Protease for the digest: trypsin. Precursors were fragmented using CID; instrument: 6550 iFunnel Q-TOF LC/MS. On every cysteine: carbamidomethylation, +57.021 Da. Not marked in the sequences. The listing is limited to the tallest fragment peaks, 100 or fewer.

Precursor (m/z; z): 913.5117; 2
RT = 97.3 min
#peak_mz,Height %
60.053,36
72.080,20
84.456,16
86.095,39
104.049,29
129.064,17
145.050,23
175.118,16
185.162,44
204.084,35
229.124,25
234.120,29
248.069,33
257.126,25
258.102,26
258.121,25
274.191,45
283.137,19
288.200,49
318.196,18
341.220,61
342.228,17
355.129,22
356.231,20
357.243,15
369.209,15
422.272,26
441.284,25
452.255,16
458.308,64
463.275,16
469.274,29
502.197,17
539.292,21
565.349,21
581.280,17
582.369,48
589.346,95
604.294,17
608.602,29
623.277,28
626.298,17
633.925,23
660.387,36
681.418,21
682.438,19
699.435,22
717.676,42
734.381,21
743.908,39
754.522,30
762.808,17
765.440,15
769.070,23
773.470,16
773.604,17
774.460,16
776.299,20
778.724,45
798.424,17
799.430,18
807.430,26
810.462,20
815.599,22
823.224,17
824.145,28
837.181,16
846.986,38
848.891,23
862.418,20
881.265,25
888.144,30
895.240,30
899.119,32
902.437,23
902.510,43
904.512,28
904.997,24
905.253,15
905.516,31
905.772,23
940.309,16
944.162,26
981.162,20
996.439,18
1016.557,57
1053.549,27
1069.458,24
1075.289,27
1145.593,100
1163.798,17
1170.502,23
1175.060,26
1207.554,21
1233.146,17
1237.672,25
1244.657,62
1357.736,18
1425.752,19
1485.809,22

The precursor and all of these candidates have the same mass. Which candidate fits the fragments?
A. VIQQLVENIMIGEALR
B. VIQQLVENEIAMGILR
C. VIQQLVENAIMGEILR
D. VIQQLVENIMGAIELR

Which one? B, VIQQLVENEIAMGILR. b and y ions matched to peaks: 14 for A, 21 for B, 15 for C and 14 for D.

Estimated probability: 99%
Identified fragments:
imm(V)	72.080
imm(L/I)	86.095
y1+	175.118
a2+	185.162
y2+	288.200
b3+	341.220
y4-NH3+	441.284
b4-NH3+	452.255
y4+	458.308
b4+	469.274
b5+	582.369
y5+	589.346
y6+	660.387
b6+	681.418
y7+	773.470
y14-H2O++	798.424
y14++	807.430
b7+	810.462
y8+	902.510
prec-H2O++	904.512
prec-NH3++	904.997
y9+	1016.557
b9+	1053.549
y10+	1145.593
b11+	1237.672
y11+	1244.657
y12+	1357.736
b13+	1425.752
y13+	1485.809